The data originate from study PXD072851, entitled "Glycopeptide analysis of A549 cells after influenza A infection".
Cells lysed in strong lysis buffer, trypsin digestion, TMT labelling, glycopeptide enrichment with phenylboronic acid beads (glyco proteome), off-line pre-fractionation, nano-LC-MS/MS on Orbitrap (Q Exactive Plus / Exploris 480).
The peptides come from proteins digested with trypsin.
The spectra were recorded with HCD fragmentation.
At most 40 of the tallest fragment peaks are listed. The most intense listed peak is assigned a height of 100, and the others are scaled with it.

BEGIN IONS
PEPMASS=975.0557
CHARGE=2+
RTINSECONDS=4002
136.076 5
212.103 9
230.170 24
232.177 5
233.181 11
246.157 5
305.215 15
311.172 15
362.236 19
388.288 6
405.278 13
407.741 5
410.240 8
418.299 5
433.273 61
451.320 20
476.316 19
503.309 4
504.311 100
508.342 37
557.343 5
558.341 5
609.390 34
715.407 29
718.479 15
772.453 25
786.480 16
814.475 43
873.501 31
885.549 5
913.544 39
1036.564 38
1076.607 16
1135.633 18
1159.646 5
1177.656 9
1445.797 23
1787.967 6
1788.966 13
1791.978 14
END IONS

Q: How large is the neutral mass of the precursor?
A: That works out to 1948.097 Da: (m/z − 1.00728) × 2.

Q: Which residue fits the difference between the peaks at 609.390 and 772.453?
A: Between the peaks lies a gap of 163.063, matching tyrosine (Y), for which the residue mass is 163.063.

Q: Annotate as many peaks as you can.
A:
451.320  y1 +K(+304.21)
508.342  y2 +G
609.390  y3 +T
772.453  y4 +Y
873.501  y5 +T
1036.564  y6 +Y
1135.633  y7 +V
1445.797  y10 +PNV
362.236  b1 +(+304.21)-G
433.273  b2 +A
504.311  b3 +A
715.407  b5 +PN
814.475  b6 +V
913.544  b7 +V
1076.607  b8 +Y
1177.656  b9 +T
1159.646  b9-H2O
405.278  a2
476.316  a3
786.480  a6
885.549  a7
212.103  internal-PN
311.172  internal-PNV
410.240  internal-PNVV
136.076  imm. Y
305.215  intact tag

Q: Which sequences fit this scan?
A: (+304.21)-GAAPNVVYTYTGK(+304.21)
P(correct): 99%

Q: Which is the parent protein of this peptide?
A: Cleavage and polyadenylation specificity factor subunit 6 (CPSF6, Q16630, Homo sapiens), residues 67 to 79.

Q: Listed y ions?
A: y1, y2, y3, y4, y5, y6, y7 and y10.

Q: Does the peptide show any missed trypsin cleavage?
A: The peptide contains none.